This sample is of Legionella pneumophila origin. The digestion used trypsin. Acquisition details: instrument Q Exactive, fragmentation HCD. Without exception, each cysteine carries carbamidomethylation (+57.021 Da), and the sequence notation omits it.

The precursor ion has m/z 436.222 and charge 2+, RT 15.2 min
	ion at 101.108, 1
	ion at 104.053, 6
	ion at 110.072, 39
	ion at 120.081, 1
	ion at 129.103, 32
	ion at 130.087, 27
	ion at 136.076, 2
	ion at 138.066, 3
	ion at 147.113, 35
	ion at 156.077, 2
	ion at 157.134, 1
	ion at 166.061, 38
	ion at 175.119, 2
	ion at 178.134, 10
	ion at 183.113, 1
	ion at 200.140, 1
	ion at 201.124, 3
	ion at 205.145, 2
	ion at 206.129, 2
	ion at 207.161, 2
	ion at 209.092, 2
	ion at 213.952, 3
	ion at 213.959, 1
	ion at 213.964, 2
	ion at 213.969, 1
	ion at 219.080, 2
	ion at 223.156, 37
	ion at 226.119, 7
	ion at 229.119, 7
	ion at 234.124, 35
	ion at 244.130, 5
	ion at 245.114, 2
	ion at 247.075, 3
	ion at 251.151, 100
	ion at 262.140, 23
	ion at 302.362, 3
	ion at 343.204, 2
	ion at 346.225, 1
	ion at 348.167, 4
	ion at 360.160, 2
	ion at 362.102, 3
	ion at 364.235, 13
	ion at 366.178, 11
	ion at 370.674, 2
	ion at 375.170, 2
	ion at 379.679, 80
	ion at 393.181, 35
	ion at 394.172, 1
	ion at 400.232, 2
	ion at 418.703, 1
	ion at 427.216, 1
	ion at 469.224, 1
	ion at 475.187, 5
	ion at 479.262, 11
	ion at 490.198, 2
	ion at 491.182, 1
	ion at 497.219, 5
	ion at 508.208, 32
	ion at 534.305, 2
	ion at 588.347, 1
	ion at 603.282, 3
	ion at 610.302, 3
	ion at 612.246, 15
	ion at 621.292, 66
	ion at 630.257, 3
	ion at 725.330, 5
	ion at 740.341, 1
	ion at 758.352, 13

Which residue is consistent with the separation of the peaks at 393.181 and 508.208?
Here the gap is 115.027, a match for aspartate (D) with its residue mass of 115.027.

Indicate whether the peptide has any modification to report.
No, there is none to report.

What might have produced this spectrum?
LHIDMDK - high

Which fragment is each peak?
y1 +K: 147.113
y2 +D: 262.140
y3 +M: 393.181
y4 +D: 508.208
y5 +I: 621.292
y6 +H: 758.352
y6^2: 379.679
b2 +LH: 251.151
b3 +I: 364.235
b4 +D: 479.262
b5 +M: 610.302
b6 +D: 725.330
y1-H2O: 129.103
y1-NH3: 130.087
y2-H2O: 244.130
y2-NH3: 245.114
y3-H2O: 375.170
y4-H2O: 490.198
y4-NH3: 491.182
y5-H2O: 603.282
y6-H2O: 740.341
y6-H2O^2: 370.674
b3-H2O: 346.225
a2: 223.156
prec-H2O^2: 427.216
int. ID-CO: 201.124
int. DM-CO: 219.080
int. ID: 229.119
int. DM: 247.075
int. IDM: 360.160
int. DMD: 362.102
int. HID: 366.178
int. IDMD: 475.187
int. HIDM: 497.219
immonium K: 101.108
immonium M: 104.053
immonium H: 110.072

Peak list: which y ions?
y1, y2, y3, y4, y5 and y6.